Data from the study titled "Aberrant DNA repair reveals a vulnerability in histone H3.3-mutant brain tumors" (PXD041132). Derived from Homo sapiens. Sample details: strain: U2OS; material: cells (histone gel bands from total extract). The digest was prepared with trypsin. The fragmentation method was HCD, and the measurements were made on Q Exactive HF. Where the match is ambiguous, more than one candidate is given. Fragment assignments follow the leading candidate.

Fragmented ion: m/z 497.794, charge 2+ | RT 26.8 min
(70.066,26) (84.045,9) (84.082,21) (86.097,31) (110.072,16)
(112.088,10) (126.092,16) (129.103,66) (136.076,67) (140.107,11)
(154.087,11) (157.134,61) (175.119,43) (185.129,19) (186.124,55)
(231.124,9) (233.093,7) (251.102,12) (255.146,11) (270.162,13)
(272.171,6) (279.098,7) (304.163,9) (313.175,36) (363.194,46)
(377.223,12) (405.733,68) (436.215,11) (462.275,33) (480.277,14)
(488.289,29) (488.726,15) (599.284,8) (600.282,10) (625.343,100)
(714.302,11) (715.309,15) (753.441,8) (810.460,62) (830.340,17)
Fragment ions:
175.12	y1 +R
304.16	y2 +E
625.34	y4 +HK[Propionyl]
313.18	y4++
753.44	y5 +K
377.22	y5++
810.46	y6 +G
405.73	y6++
462.28	y7++ +L
185.13	b2 +AL
157.13	a2
186.12	int. GK
84.05	imm. E-H2O
84.08	imm. K-NH3
86.10	imm. L/I
110.07	imm. H
112.09	imm. R-NH3
Sequence: ALGKHK[Propionyl]ER (probable, 90%)
Molecular formula: C43H75N15O12; Monoisotopic mass: 993.5720 Da; Cleavages seen: 6 of 7; Observed mass: 993.573 Da; Order taken from the database: H5-K6